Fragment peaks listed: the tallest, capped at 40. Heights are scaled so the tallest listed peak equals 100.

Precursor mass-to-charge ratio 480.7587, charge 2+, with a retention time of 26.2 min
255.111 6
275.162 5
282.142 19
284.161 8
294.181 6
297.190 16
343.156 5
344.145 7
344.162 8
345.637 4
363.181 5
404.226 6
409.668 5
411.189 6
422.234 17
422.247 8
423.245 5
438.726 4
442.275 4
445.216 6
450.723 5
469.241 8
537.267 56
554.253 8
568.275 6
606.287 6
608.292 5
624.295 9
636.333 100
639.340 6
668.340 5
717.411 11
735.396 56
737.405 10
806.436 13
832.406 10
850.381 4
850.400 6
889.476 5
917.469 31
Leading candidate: AT[Dehydrated]AVVDGAFK, fairly high, 90%
Theoretical neutral mass: 959.5076 Da | Source protein: Peroxiredoxin-2 (PRDX2, P32119) | Protein positions: 17-26 | Species: Homo sapiens | Neutral mass: 959.503 Da
Fragment annotation: 294.181: y2, 422.234: y4, 537.267: y5, 636.333: y6, 735.396: y7, 806.436: y8, 889.476: y9, 404.226: y4-H2O

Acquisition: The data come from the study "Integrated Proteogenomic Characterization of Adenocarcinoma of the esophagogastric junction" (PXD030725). The sample originates from Homo sapiens. Experimental condition: material: esophagogastric junction tissue. Protease used: trypsin. Recorded on autoflex.